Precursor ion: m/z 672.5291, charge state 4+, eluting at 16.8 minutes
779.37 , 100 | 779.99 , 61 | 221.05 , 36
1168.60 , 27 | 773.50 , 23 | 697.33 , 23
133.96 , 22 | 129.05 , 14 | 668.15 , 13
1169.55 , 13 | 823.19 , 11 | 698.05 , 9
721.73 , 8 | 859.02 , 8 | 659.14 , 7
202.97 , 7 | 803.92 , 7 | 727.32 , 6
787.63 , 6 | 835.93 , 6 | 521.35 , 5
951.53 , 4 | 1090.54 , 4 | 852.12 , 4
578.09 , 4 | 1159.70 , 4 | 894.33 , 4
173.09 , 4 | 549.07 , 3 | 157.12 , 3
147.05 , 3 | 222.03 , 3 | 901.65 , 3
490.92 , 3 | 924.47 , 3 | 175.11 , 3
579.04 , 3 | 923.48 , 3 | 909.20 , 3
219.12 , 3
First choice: GVGDLRESKVNGDDHHEEDMDMSD, probability 99%
Monoisotopic mass: 2686.0871 Da; Share of listed intensity explained: 65%; Bonds covered: 8 of 23; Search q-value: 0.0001; Protein: Serine and arginine-rich splicing factor 11 (Srsf11, E9Q6E5); Species: Mus musculus; Neutral mass: 2686.087 Da; Order not shown by the fragments: G1-V2, G3-E7, S8-D14, E18-D21
Annotated peaks: 129.05 (a2); 133.96 (y1); 157.12 (b2); 202.97 (y2-H2O); 221.05 (y2); 668.15 (prec-H2O++++); 697.33 (y18+++ or b19+++); 721.73 (b14++); 727.32 (b7); 773.50 (b21-H2O+++); 779.37 (b21+++); 823.19 (b22+++); 859.02 (b16++); 923.48 (b17++); 924.47 (b9-H2O); 1168.60 (b21++)

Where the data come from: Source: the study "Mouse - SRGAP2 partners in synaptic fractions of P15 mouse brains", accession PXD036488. Source species: Mus musculus. Sample conditions: strain: Swiss; material: brain synaptic membrane fraction; time: postnatal day 15; extract: co-immunoprecipitation, on-bead tryptic digest. Protease: trypsin. For these measurements the instrument was Orbitrap Fusion and fragmentation was done by HCD. Expect fragment mass errors of up to 0.5 m/z.